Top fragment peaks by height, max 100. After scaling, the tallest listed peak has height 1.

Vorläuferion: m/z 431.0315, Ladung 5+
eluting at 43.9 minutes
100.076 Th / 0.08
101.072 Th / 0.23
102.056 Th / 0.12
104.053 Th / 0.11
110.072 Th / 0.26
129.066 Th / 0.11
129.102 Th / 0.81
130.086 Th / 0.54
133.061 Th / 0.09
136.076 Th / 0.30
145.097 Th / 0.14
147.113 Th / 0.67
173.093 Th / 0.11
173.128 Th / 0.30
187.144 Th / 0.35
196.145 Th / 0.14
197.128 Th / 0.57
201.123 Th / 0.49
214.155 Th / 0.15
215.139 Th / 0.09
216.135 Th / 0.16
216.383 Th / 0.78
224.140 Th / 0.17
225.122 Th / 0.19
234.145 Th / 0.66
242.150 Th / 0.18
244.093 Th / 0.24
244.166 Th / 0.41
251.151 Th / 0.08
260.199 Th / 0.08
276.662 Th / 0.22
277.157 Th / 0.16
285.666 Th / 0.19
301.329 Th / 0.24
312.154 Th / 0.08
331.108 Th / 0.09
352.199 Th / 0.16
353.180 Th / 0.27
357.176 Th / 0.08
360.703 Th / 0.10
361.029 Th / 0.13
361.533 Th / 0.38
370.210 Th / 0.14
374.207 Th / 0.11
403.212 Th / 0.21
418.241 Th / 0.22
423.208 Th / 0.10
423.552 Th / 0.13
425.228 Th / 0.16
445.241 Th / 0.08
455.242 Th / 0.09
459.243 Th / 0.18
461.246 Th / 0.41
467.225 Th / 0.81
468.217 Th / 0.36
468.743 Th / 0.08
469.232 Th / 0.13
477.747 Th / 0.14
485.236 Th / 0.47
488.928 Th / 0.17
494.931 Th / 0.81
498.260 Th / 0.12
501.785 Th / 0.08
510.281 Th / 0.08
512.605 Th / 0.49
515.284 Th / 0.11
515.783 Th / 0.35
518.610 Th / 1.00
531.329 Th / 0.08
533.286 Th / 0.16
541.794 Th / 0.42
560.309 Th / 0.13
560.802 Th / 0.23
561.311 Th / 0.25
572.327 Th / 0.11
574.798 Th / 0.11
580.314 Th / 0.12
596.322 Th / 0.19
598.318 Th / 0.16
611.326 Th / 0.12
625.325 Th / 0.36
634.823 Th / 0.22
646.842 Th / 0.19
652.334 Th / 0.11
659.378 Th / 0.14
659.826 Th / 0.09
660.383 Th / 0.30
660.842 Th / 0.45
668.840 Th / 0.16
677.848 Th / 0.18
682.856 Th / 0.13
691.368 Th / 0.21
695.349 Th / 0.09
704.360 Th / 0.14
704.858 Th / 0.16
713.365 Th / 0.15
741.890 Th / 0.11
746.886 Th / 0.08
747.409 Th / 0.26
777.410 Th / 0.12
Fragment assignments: 101.072 = a(1); 102.056 = imm E; 110.072 = imm H; 129.102 = y(1)-H2O; 130.086 = y(1)-NH3; 147.113 = y(1); 173.093 = y(3)-H2O++; 187.144 = int(TL-CO); 197.128 = int(TL-H2O); 214.155 = a(2); 215.139 = int(TL); 216.135 = y(2)-H2O; 224.140 = b(2)-H2O; 225.122 = b(2)-NH3; 234.145 = y(2); 242.150 = b(2); 244.093 = int(QD); 352.199 = b(3)-H2O; 353.180 = b(3)-NH3; 357.176 = int(LQD); 361.533 = y(9)+++; 370.210 = b(3); 423.552 = y(11)+++; 461.246 = y(12)+++; 467.225 = b(4)-H2O; 485.236 = b(4); 494.931 = y(13)+++; 518.610 = y(14)+++; 533.286 = y(9)-NH3++; 541.794 = y(9)++; 580.314 = b(5)-H2O; 598.318 = b(5); 634.823 = y(11)++; 652.334 = b(6)-NH3; 668.840 = b(12)-NH3++; 682.856 = y(12)-NH3++; 691.368 = y(12)++; 741.890 = y(13)++; 777.410 = y(14)++
ID: QLQDIATLADQRRAAHESK
Confidence: secure
Elemental formula: C89H151N31O31
Calculated monoisotopic mass: 2150.1192 Da
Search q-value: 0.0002
Protein match: Importin-7 (Ipo7, Q9EPL8)
Location: 991-1009
Organism: Mus musculus

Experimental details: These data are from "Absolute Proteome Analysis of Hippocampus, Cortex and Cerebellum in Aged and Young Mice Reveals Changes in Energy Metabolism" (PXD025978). Species sampled: Mus musculus. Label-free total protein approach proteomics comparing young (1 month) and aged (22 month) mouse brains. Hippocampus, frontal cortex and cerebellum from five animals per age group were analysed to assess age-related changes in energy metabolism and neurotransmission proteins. Sample conditions: strain: C57BL/10J; extract: SDS lysate, MED FASP LysC and trypsin digest. Digestion was done with trypsin. The spectra come from Q Exactive HF, and fragmentation was by HCD.